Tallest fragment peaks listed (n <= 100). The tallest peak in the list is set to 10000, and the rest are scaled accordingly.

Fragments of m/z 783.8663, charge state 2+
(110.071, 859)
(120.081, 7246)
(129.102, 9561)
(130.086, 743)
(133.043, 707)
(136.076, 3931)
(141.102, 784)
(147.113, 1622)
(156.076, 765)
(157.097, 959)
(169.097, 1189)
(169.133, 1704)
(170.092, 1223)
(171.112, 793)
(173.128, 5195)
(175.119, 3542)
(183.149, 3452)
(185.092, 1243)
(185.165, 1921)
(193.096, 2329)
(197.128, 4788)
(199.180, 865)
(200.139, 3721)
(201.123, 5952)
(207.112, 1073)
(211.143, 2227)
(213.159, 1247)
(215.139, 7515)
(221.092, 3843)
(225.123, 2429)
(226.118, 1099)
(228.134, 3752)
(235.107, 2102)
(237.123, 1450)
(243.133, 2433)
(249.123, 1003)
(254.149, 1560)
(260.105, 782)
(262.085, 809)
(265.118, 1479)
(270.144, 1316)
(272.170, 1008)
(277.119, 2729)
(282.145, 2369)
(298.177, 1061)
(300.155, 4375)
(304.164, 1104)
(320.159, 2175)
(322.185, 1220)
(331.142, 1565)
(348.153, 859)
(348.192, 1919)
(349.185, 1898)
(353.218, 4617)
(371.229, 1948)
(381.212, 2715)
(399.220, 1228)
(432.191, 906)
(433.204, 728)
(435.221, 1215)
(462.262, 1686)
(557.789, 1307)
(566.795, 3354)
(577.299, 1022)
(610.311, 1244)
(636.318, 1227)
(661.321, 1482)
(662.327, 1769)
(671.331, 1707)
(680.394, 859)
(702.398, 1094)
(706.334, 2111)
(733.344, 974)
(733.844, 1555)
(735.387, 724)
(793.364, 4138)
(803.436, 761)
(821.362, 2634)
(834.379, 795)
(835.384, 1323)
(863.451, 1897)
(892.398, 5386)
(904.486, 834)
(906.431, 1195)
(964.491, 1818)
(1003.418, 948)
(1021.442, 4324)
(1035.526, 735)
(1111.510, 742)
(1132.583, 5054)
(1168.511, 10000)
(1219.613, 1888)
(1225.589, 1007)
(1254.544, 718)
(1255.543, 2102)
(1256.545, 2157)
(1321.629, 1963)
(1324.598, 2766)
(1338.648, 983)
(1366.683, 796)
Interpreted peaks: 1168.511 y10 | 215.139 a2 | 120.081 imm F | 892.398 y8 | 300.155 b3 | 1021.442 y9 | 175.119 y1 | 1324.598 y12 | 381.212 b4-H2O | 821.362 y7 | 243.133 b2 | 225.123 b2-H2O | 282.145 b3-H2O | 706.334 y6 | 371.229 a4 | 349.185 y3 | 462.262 y4 | 399.220 b4 | 304.164 internal-GVF | 348.153 internal-FEA | 433.204 internal-GVFE
First choice: EIGVFEADEDISSR
Probability correct: 99%
Chemical formula: C66H103N17O27
Explained intensity: 32%
Measured neutral mass: 1565.718 Da

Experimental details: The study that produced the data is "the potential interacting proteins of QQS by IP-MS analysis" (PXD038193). The specimen is from Arabidopsis thaliana. Experimental condition: material: anthers; time: flower stage 12-15; genotype: wild type; extract: anti-FLAG immunoprecipitation. The proteins underwent trypsin digestion. The fragmentation method was HCD, and the measurements were made on LTQ.